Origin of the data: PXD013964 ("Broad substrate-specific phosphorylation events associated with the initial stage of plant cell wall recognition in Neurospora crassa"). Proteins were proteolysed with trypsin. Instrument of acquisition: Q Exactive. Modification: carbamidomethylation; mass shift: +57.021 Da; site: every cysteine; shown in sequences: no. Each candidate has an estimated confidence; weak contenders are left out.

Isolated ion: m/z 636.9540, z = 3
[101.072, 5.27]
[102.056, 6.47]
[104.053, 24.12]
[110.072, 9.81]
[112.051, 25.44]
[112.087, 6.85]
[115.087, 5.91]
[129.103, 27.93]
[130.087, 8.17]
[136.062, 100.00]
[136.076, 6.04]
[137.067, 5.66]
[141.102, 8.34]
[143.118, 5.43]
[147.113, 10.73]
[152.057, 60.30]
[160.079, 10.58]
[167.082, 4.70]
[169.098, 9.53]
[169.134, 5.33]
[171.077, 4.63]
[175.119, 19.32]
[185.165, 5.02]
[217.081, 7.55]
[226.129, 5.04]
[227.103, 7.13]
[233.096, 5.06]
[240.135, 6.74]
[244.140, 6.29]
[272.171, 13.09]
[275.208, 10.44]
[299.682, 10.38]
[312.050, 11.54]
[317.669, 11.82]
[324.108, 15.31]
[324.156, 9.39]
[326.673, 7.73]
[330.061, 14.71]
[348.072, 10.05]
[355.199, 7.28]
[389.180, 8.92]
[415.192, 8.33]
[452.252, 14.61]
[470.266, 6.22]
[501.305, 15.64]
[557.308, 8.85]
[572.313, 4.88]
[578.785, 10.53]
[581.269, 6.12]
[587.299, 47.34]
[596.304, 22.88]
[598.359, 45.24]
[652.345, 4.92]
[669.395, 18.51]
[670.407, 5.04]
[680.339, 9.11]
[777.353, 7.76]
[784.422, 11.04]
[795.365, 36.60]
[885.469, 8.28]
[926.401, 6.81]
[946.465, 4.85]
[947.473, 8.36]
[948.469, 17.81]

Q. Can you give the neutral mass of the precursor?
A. The value is 1907.840 Da, the product of (m/z − 1.00728) and 3.

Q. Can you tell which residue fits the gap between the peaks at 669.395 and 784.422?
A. The spacing of 115.027 matches aspartate (D), whose residue mass is 115.027.

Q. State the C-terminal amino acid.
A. K (lysine).

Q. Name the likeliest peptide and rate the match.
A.
- EREPS(+79.97)VDMTDAPPEKK	98%

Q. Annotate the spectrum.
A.
| m/z | ion |
|---|---|
| 147.113 | y1 |
| 275.208 | y2 |
| 501.305 | y4 |
| 598.359 | y5 |
| 299.682 | y5(2+) |
| 669.395 | y6 |
| 784.422 | y7 |
| 885.469 | y8 |
| 415.192 | b3 |
| 129.103 | y1-18 |
| 130.087 | y1-17 |
| 581.269 | b5-98 |
| 680.339 | b6-98 |
| 795.365 | b7-98 |
| 926.401 | b8-98 |
| 102.056 | a1 |
| 324.156 | int(PPE) |
| 355.199 | int(PEK) |
| 452.252 | int(PPEK) |
| 104.053 | imm. M |
| 112.087 | imm. R-17 |

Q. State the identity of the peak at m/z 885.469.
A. The m/z 885.469 peak is y8, meaning the last 8 residues (TDAPPEKK), charge 1+.

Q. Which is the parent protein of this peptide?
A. Uncharacterized protein (NCU05968, Q7S1V3), residues 359 to 374.

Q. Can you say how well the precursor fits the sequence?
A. m/z calculated: 636.9518. Resulting error: +3.4 ppm.

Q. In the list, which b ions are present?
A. b3.